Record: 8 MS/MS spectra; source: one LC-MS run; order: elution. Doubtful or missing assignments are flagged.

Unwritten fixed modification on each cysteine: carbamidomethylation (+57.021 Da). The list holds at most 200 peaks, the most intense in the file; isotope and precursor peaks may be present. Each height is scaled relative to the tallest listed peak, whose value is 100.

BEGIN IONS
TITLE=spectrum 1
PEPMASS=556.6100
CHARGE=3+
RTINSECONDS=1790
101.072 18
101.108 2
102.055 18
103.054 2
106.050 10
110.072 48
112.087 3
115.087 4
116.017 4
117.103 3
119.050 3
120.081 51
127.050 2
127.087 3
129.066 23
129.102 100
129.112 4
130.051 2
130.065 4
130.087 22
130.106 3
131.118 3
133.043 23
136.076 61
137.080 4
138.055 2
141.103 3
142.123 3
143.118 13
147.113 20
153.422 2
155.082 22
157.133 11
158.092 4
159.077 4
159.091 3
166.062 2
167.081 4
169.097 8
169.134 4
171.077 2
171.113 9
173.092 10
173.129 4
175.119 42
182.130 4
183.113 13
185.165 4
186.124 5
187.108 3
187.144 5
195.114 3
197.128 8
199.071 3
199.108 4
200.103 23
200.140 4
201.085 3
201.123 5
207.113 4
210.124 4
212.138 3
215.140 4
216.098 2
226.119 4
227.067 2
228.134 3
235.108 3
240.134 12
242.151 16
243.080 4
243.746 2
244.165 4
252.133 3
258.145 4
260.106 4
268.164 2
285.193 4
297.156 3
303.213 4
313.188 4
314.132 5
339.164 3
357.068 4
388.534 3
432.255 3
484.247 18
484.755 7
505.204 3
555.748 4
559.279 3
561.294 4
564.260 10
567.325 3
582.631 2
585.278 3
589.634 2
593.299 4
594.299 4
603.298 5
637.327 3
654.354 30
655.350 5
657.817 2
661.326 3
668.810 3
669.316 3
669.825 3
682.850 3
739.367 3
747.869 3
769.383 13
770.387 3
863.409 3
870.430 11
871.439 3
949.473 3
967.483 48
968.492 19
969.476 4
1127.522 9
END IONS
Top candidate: AGALQVCPTDSYTKR isolated at M+1
Est. probability: 60%
Close rivals: AGALQ(deam)VCPTDSYTKR, 30%
From protein: Talin-2 (TLN2, Q9Y4G6)
Interpreted peaks, assuming the first: 101.072 a(2) | 101.108 immonium K | 112.087 immonium R-NH3 | 129.066 b(2) | 129.112 immonium R | 133.043 immonium C(cam) | 136.076 immonium Y | 137.080 immonium Y isotope | 158.092 y(1)-NH3 | 175.119 y(1) | 200.103 b(3) | 242.151 int(GAL) | 285.193 a(4) | 303.213 y(2) | 313.188 b(4) | 314.132 int(PTD) | 484.247 y(8)++ | 564.260 y(9)++ | 567.325 y(4) | 637.327 y(5)-NH3 | 654.354 y(5) | 668.810 y(11)-H2O++ | 669.316 y(11)-H2O++ isotope | 769.383 y(6) | 770.387 y(6) isotope | 870.430 y(7) | 871.439 y(7) isotope | 949.473 y(8)-H2O | 967.483 y(8) | 968.492 y(8) isotope | 1127.522 y(9)

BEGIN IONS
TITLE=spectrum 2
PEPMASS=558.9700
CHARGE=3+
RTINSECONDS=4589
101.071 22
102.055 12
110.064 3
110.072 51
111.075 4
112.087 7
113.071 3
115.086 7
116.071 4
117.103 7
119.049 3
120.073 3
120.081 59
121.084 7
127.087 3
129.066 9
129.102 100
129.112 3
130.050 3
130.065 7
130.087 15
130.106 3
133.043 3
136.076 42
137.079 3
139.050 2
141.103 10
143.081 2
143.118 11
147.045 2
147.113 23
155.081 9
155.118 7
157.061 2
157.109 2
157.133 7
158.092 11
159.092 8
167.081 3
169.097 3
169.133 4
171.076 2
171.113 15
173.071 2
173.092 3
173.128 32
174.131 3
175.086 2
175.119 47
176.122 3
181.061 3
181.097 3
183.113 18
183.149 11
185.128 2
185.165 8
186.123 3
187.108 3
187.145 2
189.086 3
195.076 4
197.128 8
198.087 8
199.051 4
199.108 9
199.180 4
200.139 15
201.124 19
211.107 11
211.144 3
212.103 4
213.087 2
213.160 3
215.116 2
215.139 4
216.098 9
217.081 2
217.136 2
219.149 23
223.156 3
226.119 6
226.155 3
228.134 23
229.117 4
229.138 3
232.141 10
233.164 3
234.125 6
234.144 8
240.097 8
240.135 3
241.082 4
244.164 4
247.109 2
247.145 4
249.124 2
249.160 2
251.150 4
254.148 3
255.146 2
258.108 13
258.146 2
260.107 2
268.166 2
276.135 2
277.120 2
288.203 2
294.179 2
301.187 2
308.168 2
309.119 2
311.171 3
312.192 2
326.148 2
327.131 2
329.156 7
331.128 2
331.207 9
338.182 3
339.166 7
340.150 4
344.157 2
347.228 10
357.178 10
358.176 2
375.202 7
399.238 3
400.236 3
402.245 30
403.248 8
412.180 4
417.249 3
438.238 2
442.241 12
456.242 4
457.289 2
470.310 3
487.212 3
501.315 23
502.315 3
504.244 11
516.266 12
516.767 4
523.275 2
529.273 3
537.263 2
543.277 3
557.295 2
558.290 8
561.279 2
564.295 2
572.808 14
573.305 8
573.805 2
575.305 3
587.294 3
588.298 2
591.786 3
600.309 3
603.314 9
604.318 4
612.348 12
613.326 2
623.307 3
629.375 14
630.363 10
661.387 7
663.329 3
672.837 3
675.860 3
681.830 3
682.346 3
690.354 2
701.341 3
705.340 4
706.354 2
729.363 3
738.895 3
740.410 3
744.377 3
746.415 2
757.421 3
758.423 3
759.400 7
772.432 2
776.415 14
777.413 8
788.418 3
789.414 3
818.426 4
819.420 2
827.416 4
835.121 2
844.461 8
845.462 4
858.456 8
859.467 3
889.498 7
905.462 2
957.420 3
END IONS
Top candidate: FVQEVVQSQQVAVGR isolated at M+1
Est. probability: 90%
Close rivals: none
Modifications: none
Molecular formula: C73H120N22O23
Cleavages seen: 12 of 14
From protein: Rho guanine nucleotide exchange factor 1 (ARHGEF1, Q92888)
Interpreted peaks: 101.071 immonium Q | 102.055 immonium E | 112.087 immonium R-NH3 | 120.081 immonium F | 121.084 immonium F isotope | 129.112 immonium R | 157.109 y(1)-H2O | 158.092 y(1)-NH3 | 175.119 y(1) | 176.122 y(1) isotope | 215.116 y(2)-NH3 | 219.149 a(2) | 228.134 int(AVG) | 229.138 int(AVG) isotope | 232.141 y(2) | 247.145 b(2) | 326.148 int(QSQ-H2O) | 331.207 y(3) | 339.166 int(VQE-H2O) | 344.157 int(QSQ) | 357.178 int(VQE) | 358.176 b(3)-NH3 | 375.202 b(3) | 402.245 y(4) | 403.248 y(4) isotope | 456.242 int(VQEV) | 487.212 b(4)-NH3 | 501.315 y(5) | 502.315 y(5) isotope | 504.244 b(4) | 603.314 b(5) | 604.318 b(5) isotope | 612.348 y(6)-NH3 | 629.375 y(6) | 740.410 y(7)-NH3 | 757.421 y(7) | 758.423 y(7) isotope | 844.461 y(8) | 845.462 y(8) isotope

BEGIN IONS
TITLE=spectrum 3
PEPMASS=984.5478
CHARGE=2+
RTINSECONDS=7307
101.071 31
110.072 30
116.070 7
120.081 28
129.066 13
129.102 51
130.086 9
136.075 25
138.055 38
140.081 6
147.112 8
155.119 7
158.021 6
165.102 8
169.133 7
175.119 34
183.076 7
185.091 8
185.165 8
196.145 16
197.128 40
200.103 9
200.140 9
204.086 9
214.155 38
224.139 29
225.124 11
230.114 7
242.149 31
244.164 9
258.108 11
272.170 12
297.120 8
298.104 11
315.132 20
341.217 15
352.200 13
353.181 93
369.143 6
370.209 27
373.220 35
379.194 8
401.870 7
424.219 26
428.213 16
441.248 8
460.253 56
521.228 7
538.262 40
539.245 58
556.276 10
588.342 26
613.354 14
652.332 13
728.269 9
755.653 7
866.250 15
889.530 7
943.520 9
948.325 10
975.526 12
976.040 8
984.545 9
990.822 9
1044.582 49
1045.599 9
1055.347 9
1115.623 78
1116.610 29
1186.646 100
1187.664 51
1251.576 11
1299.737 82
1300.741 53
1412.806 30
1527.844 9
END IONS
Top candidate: QLQADILAATQNLKSPTR
Est. probability: 99%
Close rivals: none
Modifications: none
Molecular formula: C84H146N26O28
Error: +0.5 ppm
Cleavages seen: 13 of 17
From protein: Transmembrane protein 119 (TMEM119, Q4V9L6)
Interpreted peaks: 101.071 a(1) | 175.119 y(1) | 185.091 int(SP) | 200.103 int(QA) | 214.155 a(2) | 224.139 b(2)-H2O | 225.124 b(2)-NH3 | 230.114 int(TQ) | 242.149 b(2) | 315.132 int(QAD) | 352.200 b(3)-H2O | 353.181 b(3)-NH3 | 370.209 b(3) | 373.220 y(3) | 424.219 b(4)-NH3 | 428.213 int(LQAD) | 441.248 b(4) | 460.253 y(4) | 538.262 b(5)-H2O | 539.245 b(5)-NH3 | 556.276 b(5) | 588.342 y(5) | 652.332 b(6)-NH3 | 943.520 y(8) | 975.526 precursor-H2O++ | 976.040 precursor-NH3++ | 984.545 precursor++ | 1044.582 y(9) | 1115.623 y(10) | 1186.646 y(11) | 1299.737 y(12) | 1300.741 y(12) isotope | 1412.806 y(13) | 1527.844 y(14)

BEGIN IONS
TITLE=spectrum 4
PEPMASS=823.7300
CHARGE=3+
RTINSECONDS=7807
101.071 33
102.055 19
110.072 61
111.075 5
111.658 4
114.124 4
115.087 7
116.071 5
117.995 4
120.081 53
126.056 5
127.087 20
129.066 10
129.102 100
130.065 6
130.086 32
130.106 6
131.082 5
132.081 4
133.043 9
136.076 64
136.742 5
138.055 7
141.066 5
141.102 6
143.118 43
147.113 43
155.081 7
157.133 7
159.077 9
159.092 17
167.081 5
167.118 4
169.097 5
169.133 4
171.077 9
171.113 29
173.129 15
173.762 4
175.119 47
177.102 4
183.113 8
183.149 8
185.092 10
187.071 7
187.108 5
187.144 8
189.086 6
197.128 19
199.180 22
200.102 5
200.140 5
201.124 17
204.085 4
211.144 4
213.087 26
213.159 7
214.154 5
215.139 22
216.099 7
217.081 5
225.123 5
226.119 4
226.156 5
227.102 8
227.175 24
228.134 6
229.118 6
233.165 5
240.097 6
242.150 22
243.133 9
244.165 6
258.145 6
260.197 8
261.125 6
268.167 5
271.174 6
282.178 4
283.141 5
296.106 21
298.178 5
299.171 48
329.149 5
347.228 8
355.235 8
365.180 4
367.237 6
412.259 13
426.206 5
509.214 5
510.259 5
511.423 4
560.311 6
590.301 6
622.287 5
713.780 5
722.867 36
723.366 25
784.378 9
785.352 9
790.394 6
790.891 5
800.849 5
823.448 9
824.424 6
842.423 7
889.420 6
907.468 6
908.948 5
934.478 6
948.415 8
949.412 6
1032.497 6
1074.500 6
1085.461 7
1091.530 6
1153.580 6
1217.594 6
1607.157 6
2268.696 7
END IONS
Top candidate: AVQLLLETSADNQHYYCDSLK isolated at M+1
Est. probability: 90%
Close rivals: none
Modifications: only the fixed ones
Molecular formula: C107H166N28O37S
Cleavages seen: 11 of 20
From protein: WD repeat-containing protein 11 (WDR11, Q9BZH6)
Interpreted peaks: 101.071 immonium Q | 102.055 immonium E | 110.072 immonium H | 111.075 immonium H isotope | 129.102 y(1)-H2O | 130.086 y(1)-NH3 | 130.106 y(1)-H2O isotope | 133.043 immonium C(cam) | 136.076 immonium Y | 143.118 a(2) | 147.113 y(1) | 171.113 b(2) | 260.197 y(2) | 271.174 a(3) | 299.171 b(3) | 347.228 y(3) | 355.235 int(QLL) | 412.259 b(4) | 622.287 y(5) | 785.352 y(6) | 800.849 y(13)++ | 842.423 b(15)++ | 948.415 y(7) | 949.412 y(7) isotope | 1085.461 y(8)

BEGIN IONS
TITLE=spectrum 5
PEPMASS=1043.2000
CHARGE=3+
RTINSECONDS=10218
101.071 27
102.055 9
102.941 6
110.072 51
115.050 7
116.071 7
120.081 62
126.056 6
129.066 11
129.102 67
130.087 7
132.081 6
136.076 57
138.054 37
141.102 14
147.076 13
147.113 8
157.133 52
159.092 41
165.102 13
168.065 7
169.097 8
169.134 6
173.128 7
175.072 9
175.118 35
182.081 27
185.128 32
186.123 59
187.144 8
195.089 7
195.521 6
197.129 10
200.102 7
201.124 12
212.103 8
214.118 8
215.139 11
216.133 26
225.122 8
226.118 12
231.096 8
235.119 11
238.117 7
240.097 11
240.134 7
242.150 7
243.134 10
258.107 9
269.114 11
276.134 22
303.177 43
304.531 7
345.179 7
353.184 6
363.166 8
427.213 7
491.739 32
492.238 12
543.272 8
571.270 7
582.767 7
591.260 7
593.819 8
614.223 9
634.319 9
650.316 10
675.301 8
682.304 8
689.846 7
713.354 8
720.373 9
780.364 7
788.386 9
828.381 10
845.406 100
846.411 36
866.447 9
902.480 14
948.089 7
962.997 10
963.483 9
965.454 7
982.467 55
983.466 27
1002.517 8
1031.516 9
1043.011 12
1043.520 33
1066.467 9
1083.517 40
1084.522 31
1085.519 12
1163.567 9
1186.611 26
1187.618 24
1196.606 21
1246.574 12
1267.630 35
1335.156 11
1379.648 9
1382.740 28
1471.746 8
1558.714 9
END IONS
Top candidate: AIFQTIQNRNPVWYQ(deam)ALTHGLNEEQR
Est. probability: 60%
Close rivals: AIFQTIQNRNPVWYQALTHGLNEEQR isolated at M+1, 40%
From protein: Importin-7 (IPO7, O95373)
Interpreted peaks, assuming the first: 101.071 immonium Q | 102.055 immonium E | 110.072 immonium H | 120.081 immonium F | 136.076 immonium Y | 157.133 a(2) | 159.092 immonium W | 169.134 int(PV-CO) | 175.118 y(1) | 185.128 b(2) | 187.144 int(TI-CO) | 195.089 int(HG) | 197.129 int(PV) | 212.103 int(NP) | 215.139 int(TI) | 240.097 int(EQ-H2O) | 242.150 int(IQ) | 258.107 int(EQ) | 276.134 int(FQ) | 303.177 y(2) | 491.739 y(8)++ | 492.238 y(8)++ isotope | 593.819 b(10)++ | 634.319 y(11)++ | 675.301 y(5) | 689.846 y(12)-H2O++ | 780.364 y(13)++ | 788.386 y(6) | 828.381 y(7)-NH3 | 845.406 y(7) | 846.411 y(7) isotope | 866.447 b(14)++ | 965.454 y(8)-NH3 | 982.467 y(8) | 983.466 y(8) isotope | 1083.517 y(9) | 1084.522 y(9) isotope | 1085.519 y(9) 2nd isotope | 1163.567 y(19)++ | 1186.611 b(10) | 1187.618 b(10) isotope | 1196.606 y(10) | 1267.630 y(11) | 1379.648 y(12)-NH3 | 1382.740 b(12)

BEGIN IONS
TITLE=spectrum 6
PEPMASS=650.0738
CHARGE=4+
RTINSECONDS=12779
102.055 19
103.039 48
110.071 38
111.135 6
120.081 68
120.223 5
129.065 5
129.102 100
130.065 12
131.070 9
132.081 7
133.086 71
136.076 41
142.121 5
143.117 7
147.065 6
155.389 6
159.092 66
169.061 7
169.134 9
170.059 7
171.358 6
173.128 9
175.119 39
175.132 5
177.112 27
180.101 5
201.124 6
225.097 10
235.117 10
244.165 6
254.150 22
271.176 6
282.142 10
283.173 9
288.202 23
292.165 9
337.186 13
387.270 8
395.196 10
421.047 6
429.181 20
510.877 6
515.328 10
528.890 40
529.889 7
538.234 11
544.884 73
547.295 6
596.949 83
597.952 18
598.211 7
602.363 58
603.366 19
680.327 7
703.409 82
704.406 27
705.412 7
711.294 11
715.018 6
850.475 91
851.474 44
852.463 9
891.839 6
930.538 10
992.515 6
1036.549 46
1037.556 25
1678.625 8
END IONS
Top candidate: EGLM(ox)LDSHEELYKWFTSQVIR
Est. probability: 90%
Close rivals: none
Modifications: oxidation on M4
Molecular formula: C117H177N29O36S
Error: +1.1 ppm
Cleavages seen: 8 of 20
From protein: Cytoplasmic dynein 1 heavy chain 1 (DYNC1H1, Q14204)
Interpreted peaks: 102.055 a(1) | 110.071 immonium H | 120.081 immonium F | 136.076 immonium Y | 159.092 immonium W | 169.061 b(2)-H2O | 175.119 y(1) | 225.097 int(SH) | 271.176 y(2)-NH3 | 282.142 b(3)-H2O | 288.202 y(2) | 292.165 int(YK) | 387.270 y(3) | 429.181 b(4)-H2O | 515.328 y(4) | 602.363 y(5) | 603.366 y(5) isotope | 703.409 y(6) | 704.406 y(6) isotope | 705.412 y(6) 2nd isotope | 850.475 y(7) | 851.474 y(7) isotope | 1036.549 y(8) | 1037.556 y(8) isotope

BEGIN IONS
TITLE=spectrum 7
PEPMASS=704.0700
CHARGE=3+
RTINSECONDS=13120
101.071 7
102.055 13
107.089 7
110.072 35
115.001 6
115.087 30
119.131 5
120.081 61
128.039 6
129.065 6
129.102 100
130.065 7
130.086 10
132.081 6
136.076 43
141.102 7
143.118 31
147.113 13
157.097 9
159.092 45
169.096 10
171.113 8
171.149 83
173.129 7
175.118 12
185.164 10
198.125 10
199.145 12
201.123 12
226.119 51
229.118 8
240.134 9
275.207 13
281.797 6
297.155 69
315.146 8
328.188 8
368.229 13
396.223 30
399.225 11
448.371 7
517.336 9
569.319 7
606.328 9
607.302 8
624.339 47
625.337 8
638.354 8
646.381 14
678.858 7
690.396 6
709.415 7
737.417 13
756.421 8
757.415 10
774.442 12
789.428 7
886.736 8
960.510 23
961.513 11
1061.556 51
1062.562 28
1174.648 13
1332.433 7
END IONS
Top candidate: VVPQAVLDLLTWQELEKK isolated at M+1
Est. probability: 90%
Close rivals: none
Modifications: none
Molecular formula: C98H161N23O28
Cleavages seen: 9 of 17
From protein: E3 ubiquitin-protein ligase HECTD3 (HECTD3, Q5T447)
Interpreted peaks: 101.071 immonium Q | 102.055 immonium E | 129.102 y(1)-H2O | 130.086 y(1)-NH3 | 147.113 y(1) | 159.092 immonium W | 171.149 a(2) | 199.145 b(2) | 275.207 y(2) | 297.155 int(PQA) | 328.188 int(VLD) | 396.223 int(VPQA) | 399.225 int(AVLD) | 517.336 y(4) | 624.339 int(PQAVLD) | 625.337 int(PQAVLD) isotope | 646.381 y(5) | 756.421 y(6)-H2O | 757.415 y(6)-NH3 | 774.442 y(6) | 960.510 y(7) | 961.513 y(7) isotope | 1061.556 y(8) | 1062.562 y(8) isotope | 1174.648 y(9)

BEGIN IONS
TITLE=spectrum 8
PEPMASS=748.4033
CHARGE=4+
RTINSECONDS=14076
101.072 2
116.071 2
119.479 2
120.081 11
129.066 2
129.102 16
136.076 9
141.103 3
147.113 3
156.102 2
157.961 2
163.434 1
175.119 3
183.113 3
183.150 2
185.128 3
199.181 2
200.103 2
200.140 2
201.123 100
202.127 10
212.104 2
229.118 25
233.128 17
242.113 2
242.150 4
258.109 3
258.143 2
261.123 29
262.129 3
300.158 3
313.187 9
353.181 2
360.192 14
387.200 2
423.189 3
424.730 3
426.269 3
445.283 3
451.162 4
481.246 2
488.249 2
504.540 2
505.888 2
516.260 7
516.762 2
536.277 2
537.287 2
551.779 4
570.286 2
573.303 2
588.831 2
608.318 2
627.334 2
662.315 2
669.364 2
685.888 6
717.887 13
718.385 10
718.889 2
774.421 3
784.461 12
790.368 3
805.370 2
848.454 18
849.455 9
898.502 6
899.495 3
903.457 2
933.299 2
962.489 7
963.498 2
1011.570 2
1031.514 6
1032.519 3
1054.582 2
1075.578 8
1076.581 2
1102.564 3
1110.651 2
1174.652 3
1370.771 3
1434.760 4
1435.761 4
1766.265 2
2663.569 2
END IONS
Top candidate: DIAGEFKEQLQALIPYVLNPSKLM(ox)EK
Est. probability: 90%
Close rivals: none
Modifications: oxidation on M24
Molecular formula: C136H220N32O41S
Error: +0.2 ppm
Cleavages seen: 12 of 25
From protein: Atlastin-3 (ATL3, Q6DD88)
Interpreted peaks: 101.072 immonium Q | 120.081 immonium F | 129.066 int(AG) | 129.102 y(1)-H2O | 136.076 immonium Y | 147.113 y(1) | 185.128 int(IA) | 200.103 int(QA) | 201.123 a(2) | 202.127 a(2) isotope | 212.104 int(NP) | 229.118 b(2) | 233.128 int(PY-CO) | 242.150 int(QL) | 258.109 int(EQ) | 258.143 y(2)-H2O | 261.123 int(PY) | 262.129 int(PY) isotope | 300.158 b(3) | 313.187 int(LQA) | 360.192 int(PYV) | 423.189 y(3) | 424.730 y(7)++ | 426.269 int(LQAL) | 536.277 y(4) | 573.303 int(PSKLM(ox)) | 669.364 y(11)++ | 685.888 y(12)-CH4SO++ | 717.887 y(12)++ | 718.385 y(12)++ isotope | 718.889 y(12)++ 2nd isotope | 774.421 y(13)++ | 784.461 y(7)-CH4SO | 848.454 y(7) | 849.455 y(7) isotope | 898.502 y(8)-CH4SO | 962.489 y(8) | 963.498 y(8) isotope | 1075.578 y(9) | 1076.581 y(9) isotope | 1110.651 y(10)-CH4SO | 1174.652 y(10) | 1370.771 y(12)-CH4SO | 1434.760 y(12) | 1435.761 y(12) isotope

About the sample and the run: Organism(s): Homo sapiens. Proteins were cut into peptides with trypsin. Note that fragmentation was by HCD.